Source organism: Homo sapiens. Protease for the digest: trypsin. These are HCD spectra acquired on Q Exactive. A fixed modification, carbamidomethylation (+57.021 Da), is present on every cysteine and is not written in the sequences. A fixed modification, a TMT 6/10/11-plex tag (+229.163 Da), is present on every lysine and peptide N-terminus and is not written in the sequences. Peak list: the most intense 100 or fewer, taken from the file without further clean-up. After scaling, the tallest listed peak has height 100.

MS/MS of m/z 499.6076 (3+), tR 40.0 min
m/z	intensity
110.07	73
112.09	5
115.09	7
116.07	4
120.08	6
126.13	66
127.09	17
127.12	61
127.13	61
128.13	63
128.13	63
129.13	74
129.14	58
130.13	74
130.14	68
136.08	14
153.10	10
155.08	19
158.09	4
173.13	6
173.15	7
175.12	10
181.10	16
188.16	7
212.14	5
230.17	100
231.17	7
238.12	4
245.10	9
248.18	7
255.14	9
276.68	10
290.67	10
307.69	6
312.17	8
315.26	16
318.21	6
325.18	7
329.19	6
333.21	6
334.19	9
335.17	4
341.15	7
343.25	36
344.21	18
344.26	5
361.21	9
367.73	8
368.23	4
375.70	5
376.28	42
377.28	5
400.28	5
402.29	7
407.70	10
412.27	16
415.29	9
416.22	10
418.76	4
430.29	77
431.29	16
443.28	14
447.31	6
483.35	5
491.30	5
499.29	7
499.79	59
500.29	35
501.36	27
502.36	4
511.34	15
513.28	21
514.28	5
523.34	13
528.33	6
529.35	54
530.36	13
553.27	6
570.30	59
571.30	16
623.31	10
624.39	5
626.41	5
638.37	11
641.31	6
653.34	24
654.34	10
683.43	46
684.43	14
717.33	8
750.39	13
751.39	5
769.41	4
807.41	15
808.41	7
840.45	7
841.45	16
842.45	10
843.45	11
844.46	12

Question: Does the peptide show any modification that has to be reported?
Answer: Reportable modification: yes; oxidation on M7.

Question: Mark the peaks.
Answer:
112.09,R-17 immonium
126.13,tag reporter
127.12,tag reporter
127.13,tag reporter
128.13,tag reporter
128.13,tag reporter
129.13,tag reporter
129.14,tag reporter
130.13,tag reporter
130.14,tag reporter
158.09,y1-17
175.12,y1
230.17,whole tag
231.17,whole tag M+1
255.14,y2-17
312.17,y3-17
315.26,a1
329.19,y3
343.25,b1
344.26,b1 M+1
375.70,y8-64(2+)
402.29,a2
407.70,y8(2+)
412.27,b2-18
416.22,y4
430.29,b2
431.29,b2 M+1
501.36,a3
502.36,a3 M+1
511.34,b3-18
513.28,y5
514.28,y5 M+1
529.35,b3
530.36,b3 M+1
553.27,y6-17
570.30,y6
571.30,y6 M+1
626.41,b4
653.34,y7-64
654.34,y7-64 M+1
683.43,b5
684.43,b5 M+1
717.33,y7
750.39,y8-64
751.39,y8-64 M+1
807.41,y9-64
808.41,y9-64 M+1

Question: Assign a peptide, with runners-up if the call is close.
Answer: ISVPGPM[+15.9949]GPSGPR, probability 98%

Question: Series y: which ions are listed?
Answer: y1, y3, y4, y5, y6, y7 and y8.

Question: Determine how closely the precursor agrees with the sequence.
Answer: The expected m/z is 499.6079, making the error -0.7 ppm.

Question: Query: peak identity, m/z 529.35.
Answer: The peak at m/z 529.35 comes from b3, that is, the first 3 residues (ISV), charge 1+.

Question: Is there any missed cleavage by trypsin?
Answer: Missed cleavages: none.